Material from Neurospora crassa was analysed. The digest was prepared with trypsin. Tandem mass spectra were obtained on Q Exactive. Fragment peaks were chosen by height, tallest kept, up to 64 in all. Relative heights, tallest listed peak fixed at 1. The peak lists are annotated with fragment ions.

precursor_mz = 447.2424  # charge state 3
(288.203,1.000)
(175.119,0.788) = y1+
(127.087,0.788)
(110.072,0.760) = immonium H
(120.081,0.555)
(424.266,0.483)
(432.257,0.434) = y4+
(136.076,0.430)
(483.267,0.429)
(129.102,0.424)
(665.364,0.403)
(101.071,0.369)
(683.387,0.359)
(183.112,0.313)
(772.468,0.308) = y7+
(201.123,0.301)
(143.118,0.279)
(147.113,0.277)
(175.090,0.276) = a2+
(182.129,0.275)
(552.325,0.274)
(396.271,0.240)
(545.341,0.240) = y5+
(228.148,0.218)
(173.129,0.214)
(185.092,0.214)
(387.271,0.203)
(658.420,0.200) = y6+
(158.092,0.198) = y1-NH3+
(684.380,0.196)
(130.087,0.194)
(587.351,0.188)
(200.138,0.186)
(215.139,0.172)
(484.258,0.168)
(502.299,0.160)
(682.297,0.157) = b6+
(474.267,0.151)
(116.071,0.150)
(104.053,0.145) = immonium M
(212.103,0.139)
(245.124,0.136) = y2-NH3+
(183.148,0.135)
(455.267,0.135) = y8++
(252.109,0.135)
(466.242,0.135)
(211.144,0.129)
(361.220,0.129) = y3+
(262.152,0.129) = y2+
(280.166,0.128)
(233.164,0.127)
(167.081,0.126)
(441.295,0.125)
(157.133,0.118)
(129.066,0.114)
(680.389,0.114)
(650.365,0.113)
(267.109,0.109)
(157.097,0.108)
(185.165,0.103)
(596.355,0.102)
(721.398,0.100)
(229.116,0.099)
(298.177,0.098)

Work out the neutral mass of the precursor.
It comes to 1338.705 Da, via (m/z − 1.00728) × 3.

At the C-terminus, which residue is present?
Residue: arginine (R).

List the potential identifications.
{"AMVEHNLLAVSR": "99%"}

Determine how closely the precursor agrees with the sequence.
Calculation gives m/z 447.2432, hence an error of -1.8 ppm.

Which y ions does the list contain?
y1, y2, y3, y4, y5, y6, y7 and y8.